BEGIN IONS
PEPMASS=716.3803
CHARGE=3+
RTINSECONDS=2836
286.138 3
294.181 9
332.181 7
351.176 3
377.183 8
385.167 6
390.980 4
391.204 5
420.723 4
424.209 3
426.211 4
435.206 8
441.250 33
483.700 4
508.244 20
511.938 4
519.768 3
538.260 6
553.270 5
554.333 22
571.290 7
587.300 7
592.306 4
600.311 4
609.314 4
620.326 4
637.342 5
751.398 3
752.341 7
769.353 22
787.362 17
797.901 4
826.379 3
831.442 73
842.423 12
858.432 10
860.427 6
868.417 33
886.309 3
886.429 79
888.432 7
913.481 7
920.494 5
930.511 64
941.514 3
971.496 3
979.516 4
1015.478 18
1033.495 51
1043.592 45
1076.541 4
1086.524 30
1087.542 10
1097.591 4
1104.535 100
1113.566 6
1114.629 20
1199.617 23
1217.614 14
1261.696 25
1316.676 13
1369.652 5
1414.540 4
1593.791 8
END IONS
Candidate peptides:
1) (+57.02)-ELDRDTVFALVNYIFFK [25%]
2) ELD(+57.02)RDTVFALVNYIFFK [20%]
3) E(+57.02)LDRDTVFALVNYIFFK [15%]
Observed mass: 2146.119 Da
Identified fragments (first sequence):
294.181: y2
377.183: internal-VNY
435.206: b7-NH3^2
441.250: y3
508.244: b8-H2O^2
553.270: b4-H2O
554.333: y4
571.290: b4
600.311: b10-H2O^2
609.314: b10^2
769.353: b6-H2O
787.362: b6
831.442: y6
858.432: a7
868.417: b7-H2O
886.429: b7
913.481: y7-NH3
930.511: y7
1015.478: b8-H2O
1033.495: b8
1043.592: y8
1076.541: a9
1086.524: b9-H2O
1097.591: y9-NH3
1104.535: b9
1114.629: y9
1199.617: b10-H2O
1217.614: b10
1261.696: y10
1316.676: b11
1593.791: b13

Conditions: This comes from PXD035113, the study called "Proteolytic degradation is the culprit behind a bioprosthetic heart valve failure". Biological source: Homo sapiens. Leaflet tissue homogenised in T-PER with protease inhibitors, acetone precipitation, urea, DTT/iodoacetamide, trypsin digestion, C18 ZipTip desalting; nanoUHPLC C18 (Bruker Fifteen column), timsTOF Pro DDA-PASEF, positive mode. Cleaved with trypsin.